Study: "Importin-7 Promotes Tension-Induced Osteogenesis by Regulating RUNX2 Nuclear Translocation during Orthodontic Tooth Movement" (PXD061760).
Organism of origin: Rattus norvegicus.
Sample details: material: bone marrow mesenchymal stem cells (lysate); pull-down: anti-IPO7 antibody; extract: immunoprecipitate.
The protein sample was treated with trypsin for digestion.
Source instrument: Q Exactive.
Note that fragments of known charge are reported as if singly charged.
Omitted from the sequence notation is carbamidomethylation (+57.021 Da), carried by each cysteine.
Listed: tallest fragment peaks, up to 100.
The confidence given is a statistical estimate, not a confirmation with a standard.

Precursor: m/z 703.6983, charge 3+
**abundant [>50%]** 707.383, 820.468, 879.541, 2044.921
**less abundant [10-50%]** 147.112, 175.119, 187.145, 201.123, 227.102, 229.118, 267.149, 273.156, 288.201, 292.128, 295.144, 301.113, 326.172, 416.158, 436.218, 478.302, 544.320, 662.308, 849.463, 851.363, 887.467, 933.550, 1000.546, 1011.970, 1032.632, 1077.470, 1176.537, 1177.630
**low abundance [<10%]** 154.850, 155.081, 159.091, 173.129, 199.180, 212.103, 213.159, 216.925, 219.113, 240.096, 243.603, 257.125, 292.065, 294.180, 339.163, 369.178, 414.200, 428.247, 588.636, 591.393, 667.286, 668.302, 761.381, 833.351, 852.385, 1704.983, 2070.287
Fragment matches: 175.119 is y1 +R; 288.201 is y2 +L; 544.320 is y4 +QQ; 707.383 is y5 +Y; 820.468 is y6 +I; 933.550 is y7 +I; 1032.632 is y8 +V; 416.158 is b4; 667.286 is b7 +PPG; 851.363 is b9 +PS; 1077.470 is b11 +PE; 1176.537 is b12 +V; 833.351 is b9-H2O; 326.172 is internal PEV; 339.163 is internal PGPS; 436.218 is internal PPGPS
Best candidate: TGPCPPGPSPEVIIYQQLR
Certainty: 99%
Modified residues: only the fixed ones
Molecular formula: C94H149N25O28S
Theoretical neutral mass: 2108.0725 Da
Bond coverage: 10 of 18
Order taken from the database: T1-C4, P5-G7, P8-S9, P10-E11